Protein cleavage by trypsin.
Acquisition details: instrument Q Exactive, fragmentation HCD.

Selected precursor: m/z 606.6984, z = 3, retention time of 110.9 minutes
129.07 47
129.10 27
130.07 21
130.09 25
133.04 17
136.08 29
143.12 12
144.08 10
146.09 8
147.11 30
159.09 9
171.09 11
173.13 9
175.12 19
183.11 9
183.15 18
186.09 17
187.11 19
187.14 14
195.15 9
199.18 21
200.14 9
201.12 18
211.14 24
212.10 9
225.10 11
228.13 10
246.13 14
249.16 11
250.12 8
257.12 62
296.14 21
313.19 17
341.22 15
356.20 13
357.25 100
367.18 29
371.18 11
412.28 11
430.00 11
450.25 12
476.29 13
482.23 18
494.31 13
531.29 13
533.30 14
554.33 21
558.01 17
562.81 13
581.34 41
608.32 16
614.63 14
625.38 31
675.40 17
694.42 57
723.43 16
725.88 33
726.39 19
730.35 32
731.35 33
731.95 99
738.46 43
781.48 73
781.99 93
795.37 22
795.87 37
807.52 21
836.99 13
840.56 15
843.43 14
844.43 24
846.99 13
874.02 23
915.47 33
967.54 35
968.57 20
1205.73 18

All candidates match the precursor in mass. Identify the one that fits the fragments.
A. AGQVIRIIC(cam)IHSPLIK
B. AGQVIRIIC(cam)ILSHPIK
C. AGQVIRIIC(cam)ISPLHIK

Choose B, AGQVIRIIC(cam)ILSHPIK.

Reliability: 0.99
Peak identities: [(129.07, "b2"), (129.10, "y1-18"), (130.09, "y1-17"), (133.04, "imm(C(cam))"), (147.11, "y1"), (173.13, "LS-28 internal"), (183.11, "LS-18 internal"), (183.15, "PI-28 internal"), (186.09, "GQ internal"), (200.14, "QV-28 internal"), (201.12, "LS internal"), (211.14, "PI internal"), (225.10, "SH internal"), (228.13, "QV internal"), (257.12, "b3"), (313.19, "b6(2+)"), (341.22, "QVI internal"), (356.20, "b4"), (357.25, "y3"), (494.31, "y4"), (581.34, "y5"), (625.38, "b6"), (675.40, "y11(2+)"), (694.42, "y6"), (723.43, "y12-17(2+)"), (731.95, "y12(2+)"), (738.46, "b7"), (781.48, "y13(2+)"), (781.99, "y13(2+) isotope"), (807.52, "y7"), (836.99, "y14-17(2+)"), (874.02, "y15(2+)"), (967.54, "y8")]